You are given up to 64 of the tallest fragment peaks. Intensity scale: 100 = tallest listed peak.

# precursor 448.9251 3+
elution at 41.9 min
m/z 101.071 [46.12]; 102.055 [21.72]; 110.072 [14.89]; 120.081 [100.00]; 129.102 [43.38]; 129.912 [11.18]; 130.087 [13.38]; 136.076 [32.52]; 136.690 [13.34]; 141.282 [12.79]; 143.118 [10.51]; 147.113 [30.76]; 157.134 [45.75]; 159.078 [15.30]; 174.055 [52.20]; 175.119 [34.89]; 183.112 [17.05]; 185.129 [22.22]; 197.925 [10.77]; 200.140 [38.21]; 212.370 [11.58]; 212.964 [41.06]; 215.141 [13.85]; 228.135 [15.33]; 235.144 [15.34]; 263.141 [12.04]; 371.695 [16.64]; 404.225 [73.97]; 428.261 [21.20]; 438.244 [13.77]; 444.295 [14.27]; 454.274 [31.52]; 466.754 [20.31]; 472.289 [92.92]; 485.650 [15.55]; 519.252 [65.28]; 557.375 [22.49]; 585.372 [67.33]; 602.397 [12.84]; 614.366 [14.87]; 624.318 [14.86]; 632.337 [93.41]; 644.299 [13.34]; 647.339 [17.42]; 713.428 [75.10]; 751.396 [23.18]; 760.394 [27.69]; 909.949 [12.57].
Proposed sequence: RLTTLQLDTQR (confident)
Calculated monoisotopic mass: 1343.7521 Da
Mass error: +1.0 ppm
Matched intensity: 47%
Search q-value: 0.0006
Peak assignments: 101.071 immonium Q, 175.119 y1, 215.141 internal-LT, 228.135 b4-17^2, 371.695 y6-18^2, 404.225 y3, 444.295 a4, 454.274 b4-18, 472.289 b4, 519.252 y4, 557.375 a5, 585.372 b5, 632.337 y5, 713.428 b6, 760.394 y6

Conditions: Derived from Bos taurus. The sample: strain: German Holstein; material: kidney cortex and medulla; medium: total mixed ration, 15% crude protein. The protease here was trypsin. The mass spectrometer was Q Exactive HF.